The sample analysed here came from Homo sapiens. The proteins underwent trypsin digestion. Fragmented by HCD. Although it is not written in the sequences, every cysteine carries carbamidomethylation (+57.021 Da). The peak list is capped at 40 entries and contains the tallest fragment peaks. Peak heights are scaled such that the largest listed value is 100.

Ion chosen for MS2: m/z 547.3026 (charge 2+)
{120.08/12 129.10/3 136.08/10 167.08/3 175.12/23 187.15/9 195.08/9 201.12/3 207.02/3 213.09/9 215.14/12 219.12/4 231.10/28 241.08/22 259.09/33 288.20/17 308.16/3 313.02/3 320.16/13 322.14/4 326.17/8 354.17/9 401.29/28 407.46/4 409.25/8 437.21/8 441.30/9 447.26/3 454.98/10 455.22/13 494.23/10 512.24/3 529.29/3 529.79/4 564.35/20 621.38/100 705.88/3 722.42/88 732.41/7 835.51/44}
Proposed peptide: EELTGYLLR (secure)
Mods: none
Chemical formula: C49H80N12O16
Explained intensity: 78%
Bond coverage: 7 of 8
Source protein: RAS guanyl-releasing protein 4 (RASGRP4, Q8TDF6)
Neutral mass: 1092.591 Da
Ion assignments:
m/z 136.08: immonium Y
m/z 175.12: y1
m/z 187.15: LT-CO internal
m/z 215.14: LT internal
m/z 231.10: a2
m/z 241.08: b2-H2O
m/z 259.09: b2
m/z 288.20: y2
m/z 322.14: TGY internal
m/z 354.17: b3-H2O
m/z 401.29: y3
m/z 409.25: y7-H2O²⁺
m/z 455.22: b4-H2O
m/z 512.24: b5-H2O
m/z 564.35: y4
m/z 621.38: y5
m/z 722.42: y6
m/z 835.51: y7